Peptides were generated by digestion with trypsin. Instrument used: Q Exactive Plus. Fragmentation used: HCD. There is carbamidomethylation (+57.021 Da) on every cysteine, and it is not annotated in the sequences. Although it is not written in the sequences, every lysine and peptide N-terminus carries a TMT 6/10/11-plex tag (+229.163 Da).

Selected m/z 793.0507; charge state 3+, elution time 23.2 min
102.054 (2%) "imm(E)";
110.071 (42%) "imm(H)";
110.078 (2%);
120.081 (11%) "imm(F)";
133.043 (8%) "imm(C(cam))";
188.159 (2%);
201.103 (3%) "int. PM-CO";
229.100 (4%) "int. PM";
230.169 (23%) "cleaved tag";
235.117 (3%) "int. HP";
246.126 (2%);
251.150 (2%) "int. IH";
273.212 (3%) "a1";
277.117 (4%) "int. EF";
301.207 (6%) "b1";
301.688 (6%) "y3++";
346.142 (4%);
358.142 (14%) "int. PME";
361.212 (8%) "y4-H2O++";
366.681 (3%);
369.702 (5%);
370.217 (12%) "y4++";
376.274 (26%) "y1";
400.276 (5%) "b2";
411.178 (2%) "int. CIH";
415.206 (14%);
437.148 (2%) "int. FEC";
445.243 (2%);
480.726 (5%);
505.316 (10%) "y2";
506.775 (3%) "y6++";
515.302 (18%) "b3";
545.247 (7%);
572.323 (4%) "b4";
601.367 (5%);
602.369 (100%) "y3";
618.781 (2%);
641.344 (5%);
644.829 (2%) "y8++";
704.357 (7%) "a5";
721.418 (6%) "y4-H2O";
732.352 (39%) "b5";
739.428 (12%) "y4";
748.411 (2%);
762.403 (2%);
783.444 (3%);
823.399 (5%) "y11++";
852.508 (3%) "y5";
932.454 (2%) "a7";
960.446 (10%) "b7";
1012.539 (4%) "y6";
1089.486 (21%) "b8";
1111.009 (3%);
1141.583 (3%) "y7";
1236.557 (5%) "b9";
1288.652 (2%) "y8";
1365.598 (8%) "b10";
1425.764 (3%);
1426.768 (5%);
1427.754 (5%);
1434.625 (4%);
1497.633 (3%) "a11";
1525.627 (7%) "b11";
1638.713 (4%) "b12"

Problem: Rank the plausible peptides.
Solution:
- AVDGCPMEFECIHPEK [firm]

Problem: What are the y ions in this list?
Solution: y1, y2, y3, y4, y5, y6, y7, y8 and y11.

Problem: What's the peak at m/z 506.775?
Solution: Assignment for m/z 506.775: y6++, i.e. the last 6 residues (CIHPEK), charge 2+.

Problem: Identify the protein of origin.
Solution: Copine-3 (CPNE1, A0A8V0ZZN9), residues 237 to 252.

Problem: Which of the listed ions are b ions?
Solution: b1, b2, b3, b4, b5, b7, b8, b9, b10, b11 and b12.